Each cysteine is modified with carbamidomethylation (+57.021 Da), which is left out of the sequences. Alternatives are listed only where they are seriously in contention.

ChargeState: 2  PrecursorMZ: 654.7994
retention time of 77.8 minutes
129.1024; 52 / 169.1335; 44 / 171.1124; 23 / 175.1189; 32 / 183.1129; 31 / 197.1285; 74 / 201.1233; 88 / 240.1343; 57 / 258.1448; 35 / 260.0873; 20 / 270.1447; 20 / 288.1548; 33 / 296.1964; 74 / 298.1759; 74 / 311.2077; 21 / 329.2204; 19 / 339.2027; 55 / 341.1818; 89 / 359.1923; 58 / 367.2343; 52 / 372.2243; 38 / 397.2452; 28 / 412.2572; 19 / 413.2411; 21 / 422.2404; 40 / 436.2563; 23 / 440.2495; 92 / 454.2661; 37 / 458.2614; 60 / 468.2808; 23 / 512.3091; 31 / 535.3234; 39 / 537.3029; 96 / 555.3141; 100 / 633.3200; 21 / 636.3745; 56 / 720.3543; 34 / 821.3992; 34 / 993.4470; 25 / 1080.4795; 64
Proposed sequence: EVSGDTSTLEDR
Confidence: 95%
Precursor mass error: +0.1 ppm | Explained intensity: 18% | Cleavages seen: 6 of 11 | Neutral mass: 1307.584 Da | Specificity: one end was not made by the enzyme | Order taken from the database: E1-V2, G4-D5, T8-D11
Assigned peaks:
175.12: y(1)
201.12: a(2)
288.15: a(3)
633.32: y(5)
720.35: y(6)
821.40: y(7)
993.45: y(9)
1080.48: y(10)

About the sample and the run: Recorded for this sample: organism: Synechococcus; treatment: cyanophage infection. Peptides were generated by digestion with trypsin. Instrument used: Q Exactive. Fragmentation used: HCD.